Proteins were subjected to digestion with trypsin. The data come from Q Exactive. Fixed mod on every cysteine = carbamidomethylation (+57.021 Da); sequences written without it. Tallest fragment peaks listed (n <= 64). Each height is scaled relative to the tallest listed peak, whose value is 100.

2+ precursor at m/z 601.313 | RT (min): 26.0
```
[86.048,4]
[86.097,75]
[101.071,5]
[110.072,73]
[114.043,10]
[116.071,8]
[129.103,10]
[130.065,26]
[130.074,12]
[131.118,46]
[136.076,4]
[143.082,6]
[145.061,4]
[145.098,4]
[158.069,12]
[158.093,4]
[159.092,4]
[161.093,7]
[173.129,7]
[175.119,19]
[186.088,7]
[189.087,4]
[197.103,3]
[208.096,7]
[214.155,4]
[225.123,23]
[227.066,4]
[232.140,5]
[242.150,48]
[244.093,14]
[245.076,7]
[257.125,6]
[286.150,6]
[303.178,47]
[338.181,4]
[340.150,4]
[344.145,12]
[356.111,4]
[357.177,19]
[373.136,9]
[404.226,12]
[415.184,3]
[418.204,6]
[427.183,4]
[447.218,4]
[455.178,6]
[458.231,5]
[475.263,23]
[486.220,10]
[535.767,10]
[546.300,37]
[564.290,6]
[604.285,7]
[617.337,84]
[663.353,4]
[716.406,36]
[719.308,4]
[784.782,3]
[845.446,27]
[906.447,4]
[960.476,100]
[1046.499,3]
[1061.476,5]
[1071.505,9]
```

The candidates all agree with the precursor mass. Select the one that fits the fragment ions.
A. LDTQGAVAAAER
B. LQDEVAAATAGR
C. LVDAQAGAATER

The peptide is LQDEVAAATAGR (B). The b and y ion matches total 2 for A, 13 for B and 2 for C.

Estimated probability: 99%
Matched peaks: y10+ at 960.476 | y7+ at 617.337 | L/I immonium at 86.097 | b2+ at 242.150 | y3+ at 303.178 | y6+ at 546.300 | y8+ at 716.406 | y9+ at 845.446 | y5+ at 475.263 | b2-NH3+ at 225.123 | y1+ at 175.119 | b3+ at 357.177 | QD internal at 244.093 | y4+ at 404.226 | DEV internal at 344.145 | y11-H2O++ at 535.767 | b4+ at 486.220 | y11-NH3+ at 1071.505 | QDE internal at 373.136 | DE internal at 245.076 | AA internal at 143.082 | y3-NH3+ at 286.150 | Q immonium at 101.071 | y2+ at 232.140 | a2+ at 214.155 | DE-H2O internal at 227.066 | b3-NH3+ at 340.150 | y1-NH3+ at 158.093 | DEVA internal at 415.184